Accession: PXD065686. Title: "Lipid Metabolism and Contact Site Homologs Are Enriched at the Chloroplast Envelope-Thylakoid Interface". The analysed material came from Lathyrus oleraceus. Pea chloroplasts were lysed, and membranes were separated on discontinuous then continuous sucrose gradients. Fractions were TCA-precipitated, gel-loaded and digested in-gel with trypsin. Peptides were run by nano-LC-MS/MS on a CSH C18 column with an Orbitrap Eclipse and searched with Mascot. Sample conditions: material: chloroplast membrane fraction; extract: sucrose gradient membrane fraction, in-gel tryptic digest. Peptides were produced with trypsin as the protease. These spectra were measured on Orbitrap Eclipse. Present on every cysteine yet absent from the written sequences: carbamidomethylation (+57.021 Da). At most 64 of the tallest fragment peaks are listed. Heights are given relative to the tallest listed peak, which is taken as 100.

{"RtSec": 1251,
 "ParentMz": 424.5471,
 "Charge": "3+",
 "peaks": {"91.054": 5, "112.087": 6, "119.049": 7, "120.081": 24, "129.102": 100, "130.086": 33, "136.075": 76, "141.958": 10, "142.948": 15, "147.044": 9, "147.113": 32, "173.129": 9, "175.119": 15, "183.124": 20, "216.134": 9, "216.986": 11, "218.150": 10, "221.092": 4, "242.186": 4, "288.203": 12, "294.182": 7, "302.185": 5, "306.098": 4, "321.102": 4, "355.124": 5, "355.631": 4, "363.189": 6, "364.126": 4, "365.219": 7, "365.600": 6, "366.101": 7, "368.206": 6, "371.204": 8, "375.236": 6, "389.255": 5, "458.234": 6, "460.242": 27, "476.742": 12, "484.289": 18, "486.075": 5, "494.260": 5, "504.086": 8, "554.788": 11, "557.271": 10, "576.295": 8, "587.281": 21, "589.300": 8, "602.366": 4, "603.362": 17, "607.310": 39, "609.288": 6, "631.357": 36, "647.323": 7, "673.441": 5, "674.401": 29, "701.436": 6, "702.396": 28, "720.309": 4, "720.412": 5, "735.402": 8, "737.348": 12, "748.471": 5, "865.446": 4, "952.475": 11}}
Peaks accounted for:
147.113: y1 +K
294.182: y2 +F
365.219: y3 +A
494.260: y4 +E
609.288: y5 +D
737.348: y6 +Q
865.446: y7 +K
952.475: y8 +S
476.742: y8 2+
554.788: y10 2+ +GV
221.092: b2 +YG
129.102: y1-H2O
130.086: y1-NH3
120.081: imm(F)
136.075: imm(Y)
Top hit: YGVSKQDEAFK 0.99
Modifications: none
Chemical formula: C57H86N14O19
Precursor error: +0.1 ppm
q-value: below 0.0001
Precursor neutral mass: 1270.619 Da